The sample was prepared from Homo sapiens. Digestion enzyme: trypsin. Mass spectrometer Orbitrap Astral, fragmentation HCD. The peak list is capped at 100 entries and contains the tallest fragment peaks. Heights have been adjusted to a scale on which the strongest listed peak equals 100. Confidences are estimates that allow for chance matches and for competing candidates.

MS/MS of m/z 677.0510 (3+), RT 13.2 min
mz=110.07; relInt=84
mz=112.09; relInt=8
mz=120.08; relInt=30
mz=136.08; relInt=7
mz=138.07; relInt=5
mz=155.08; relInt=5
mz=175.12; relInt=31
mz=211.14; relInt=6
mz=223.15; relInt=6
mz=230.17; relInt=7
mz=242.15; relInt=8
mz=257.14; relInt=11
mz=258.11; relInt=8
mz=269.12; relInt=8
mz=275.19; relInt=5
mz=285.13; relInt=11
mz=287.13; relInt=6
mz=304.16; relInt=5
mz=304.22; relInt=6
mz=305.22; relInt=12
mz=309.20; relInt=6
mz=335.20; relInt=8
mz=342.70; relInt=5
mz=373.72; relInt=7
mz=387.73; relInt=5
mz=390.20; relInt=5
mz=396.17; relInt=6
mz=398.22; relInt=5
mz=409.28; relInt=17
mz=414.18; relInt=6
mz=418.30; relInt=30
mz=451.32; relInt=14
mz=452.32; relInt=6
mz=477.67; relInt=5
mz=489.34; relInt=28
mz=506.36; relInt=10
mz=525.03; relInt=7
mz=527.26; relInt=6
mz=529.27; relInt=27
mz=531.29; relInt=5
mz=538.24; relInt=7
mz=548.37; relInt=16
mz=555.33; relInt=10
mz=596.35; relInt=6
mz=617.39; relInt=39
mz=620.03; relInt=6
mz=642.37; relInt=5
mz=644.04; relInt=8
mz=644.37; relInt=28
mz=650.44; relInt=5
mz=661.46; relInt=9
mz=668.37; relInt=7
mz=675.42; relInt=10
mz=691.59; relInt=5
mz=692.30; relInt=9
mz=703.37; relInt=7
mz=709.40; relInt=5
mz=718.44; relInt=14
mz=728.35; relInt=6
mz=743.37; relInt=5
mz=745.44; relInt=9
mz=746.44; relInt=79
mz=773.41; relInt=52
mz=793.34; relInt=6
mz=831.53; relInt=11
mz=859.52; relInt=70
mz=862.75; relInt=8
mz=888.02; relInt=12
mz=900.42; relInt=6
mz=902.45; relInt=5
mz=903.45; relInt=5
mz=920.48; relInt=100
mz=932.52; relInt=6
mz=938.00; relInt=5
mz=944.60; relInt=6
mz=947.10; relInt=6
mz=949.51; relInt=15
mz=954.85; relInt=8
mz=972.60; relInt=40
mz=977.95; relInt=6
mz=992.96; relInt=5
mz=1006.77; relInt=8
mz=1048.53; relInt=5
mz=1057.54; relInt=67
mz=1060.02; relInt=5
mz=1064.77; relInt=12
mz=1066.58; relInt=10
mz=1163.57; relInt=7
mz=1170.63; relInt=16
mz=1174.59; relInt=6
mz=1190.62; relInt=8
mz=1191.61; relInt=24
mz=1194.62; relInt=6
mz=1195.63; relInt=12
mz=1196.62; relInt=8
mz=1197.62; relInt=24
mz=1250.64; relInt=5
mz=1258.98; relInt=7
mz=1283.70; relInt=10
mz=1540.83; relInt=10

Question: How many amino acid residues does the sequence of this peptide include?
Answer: It has 14 residues.

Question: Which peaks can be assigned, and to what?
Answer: {"y1 +R": 175.12, "y2 +E": 304.16, "y4 +QV": 531.29, "y5 +L": 644.37, "y6 +E": 773.41, "y7 +F": 920.48, "y8 +H": 1057.54, "y8(2+)": 529.27, "y9 +I": 1170.63, "y10 +L": 1283.70, "y10(2+)": 642.37, "y12 +QE": 1540.83, "b1 +(+304.21)-L": 418.30, "b2 +A": 489.34, "b3 +Q": 617.39, "b4 +E": 746.44, "b5 +L": 859.52, "b6 +I": 972.60, "b7(2+) +H": 555.33, "y2-17": 287.13, "y4-18(2+)": 257.14, "y7-17": 903.45, "a4": 718.44, "a5": 831.53, "a6": 944.60, "int. LQ": 242.15, "int. QE": 258.11, "int. HF": 285.13, "int. FEL": 390.20, "int. HFE-18": 396.17, "int. IHF": 398.22, "int. HFE": 414.18, "int. IHFE": 527.26, "imm H": 110.07, "imm R-17": 112.09, "imm F": 120.08, "whole tag": 305.22}

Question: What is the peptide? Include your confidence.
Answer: (+304.21)-LAQELIHFELQVER [secure]

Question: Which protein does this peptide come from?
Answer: Rho GTPase-activating protein 44 (ARHGAP44, Q17R89), residues 105 to 118.

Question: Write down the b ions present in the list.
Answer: b1, b2, b3, b4, b5, b6 and b7.

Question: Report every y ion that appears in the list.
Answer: y1, y2, y4, y5, y6, y7, y8, y9, y10 and y12.

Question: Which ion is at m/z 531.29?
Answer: That's y4 at m/z 531.29, in other words the last 4 residues (QVER), charge 1+.